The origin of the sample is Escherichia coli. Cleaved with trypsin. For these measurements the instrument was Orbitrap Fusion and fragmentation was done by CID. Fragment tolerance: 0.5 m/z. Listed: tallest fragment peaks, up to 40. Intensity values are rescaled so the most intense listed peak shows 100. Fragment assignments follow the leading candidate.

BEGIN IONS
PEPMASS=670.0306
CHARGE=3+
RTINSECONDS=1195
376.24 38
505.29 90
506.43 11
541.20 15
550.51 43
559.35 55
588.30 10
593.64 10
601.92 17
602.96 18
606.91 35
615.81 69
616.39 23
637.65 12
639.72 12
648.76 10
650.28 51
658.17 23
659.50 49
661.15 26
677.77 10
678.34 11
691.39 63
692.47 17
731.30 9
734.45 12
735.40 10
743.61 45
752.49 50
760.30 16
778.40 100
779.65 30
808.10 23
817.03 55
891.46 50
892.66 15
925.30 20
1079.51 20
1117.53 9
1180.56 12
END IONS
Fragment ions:
  376.24 y1
  505.29 y2
  506.43 y2+i
  559.35 b8^2
  588.30 a3
  601.92 y8-H2O^2
  606.91 b9-H2O^2
  615.81 b9^2
  616.39 b3
  639.72 y9^2
  650.28 b10-H2O^2
  659.50 b10^2
  691.39 y3
  692.47 y3+i
  731.30 b4
  752.49 b11^2
  760.30 y4-H2O or a5
  778.40 y4
  808.10 b12-H2O^2
  817.03 b12^2
  891.46 y5
  892.66 y5+i
  1117.53 b8
Best hit: EEK[+229.1629]DGETVISWEK[+229.1629] - 99%
Mods: a TMT 6/10/11-plex tag on K3 and a TMT 6/10/11-plex tag on K13; Calculated monoisotopic mass: 2007.0566 Da; Matched intensity: 73%; Cleavages seen: 7 of 12; From protein: Chaperone protein HtpG (htpG, P0A6Z5); Precursor neutral mass: 2007.070 Da; Order not shown by the fragments: E1-K3, G5-V8